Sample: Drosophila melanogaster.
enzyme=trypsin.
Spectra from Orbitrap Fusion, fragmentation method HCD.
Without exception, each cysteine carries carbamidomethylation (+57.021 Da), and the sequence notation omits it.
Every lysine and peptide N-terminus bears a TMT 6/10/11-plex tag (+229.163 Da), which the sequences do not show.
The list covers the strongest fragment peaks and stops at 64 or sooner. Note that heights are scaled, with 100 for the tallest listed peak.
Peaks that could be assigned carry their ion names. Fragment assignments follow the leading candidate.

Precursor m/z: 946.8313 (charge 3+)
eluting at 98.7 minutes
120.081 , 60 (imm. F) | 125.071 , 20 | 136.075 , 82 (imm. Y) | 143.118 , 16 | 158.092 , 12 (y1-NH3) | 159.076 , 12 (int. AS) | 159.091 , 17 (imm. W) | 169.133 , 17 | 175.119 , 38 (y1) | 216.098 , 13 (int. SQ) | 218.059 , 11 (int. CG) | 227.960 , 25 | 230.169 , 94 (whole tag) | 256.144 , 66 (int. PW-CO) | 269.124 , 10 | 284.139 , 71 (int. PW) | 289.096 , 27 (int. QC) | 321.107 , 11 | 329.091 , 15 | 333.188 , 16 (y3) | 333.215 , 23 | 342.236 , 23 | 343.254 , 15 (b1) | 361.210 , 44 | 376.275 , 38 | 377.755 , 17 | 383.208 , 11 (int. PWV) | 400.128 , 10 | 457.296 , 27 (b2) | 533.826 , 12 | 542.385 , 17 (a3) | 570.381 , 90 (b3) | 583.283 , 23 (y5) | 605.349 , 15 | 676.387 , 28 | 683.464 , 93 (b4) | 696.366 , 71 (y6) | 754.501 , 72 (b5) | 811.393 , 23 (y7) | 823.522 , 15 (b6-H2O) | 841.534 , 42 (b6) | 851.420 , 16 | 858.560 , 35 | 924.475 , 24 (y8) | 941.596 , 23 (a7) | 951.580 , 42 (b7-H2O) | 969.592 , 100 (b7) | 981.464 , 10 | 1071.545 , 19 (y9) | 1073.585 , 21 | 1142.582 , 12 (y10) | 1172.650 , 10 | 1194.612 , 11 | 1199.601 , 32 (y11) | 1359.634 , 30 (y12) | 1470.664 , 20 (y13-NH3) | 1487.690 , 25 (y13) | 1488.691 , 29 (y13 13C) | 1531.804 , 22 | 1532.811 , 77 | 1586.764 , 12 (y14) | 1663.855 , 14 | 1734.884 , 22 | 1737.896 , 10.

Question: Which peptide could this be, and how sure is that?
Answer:
1) LNLIASQPWVQCGAFLDLSYGTR (prob. 0.99)

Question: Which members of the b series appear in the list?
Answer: b1, b2, b3, b4, b5, b6 and b7.

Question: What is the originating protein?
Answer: Tripeptidyl-peptidase 2 (TppII, Q9V6K1), residues 675 to 697.

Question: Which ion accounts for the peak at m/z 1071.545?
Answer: m/z 1071.545 represents y9, namely the last 9 residues (FLDLSYGTR), charge 1+.

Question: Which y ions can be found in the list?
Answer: y1, y3, y5, y6, y7, y8, y9, y10, y11, y12, y13 and y14.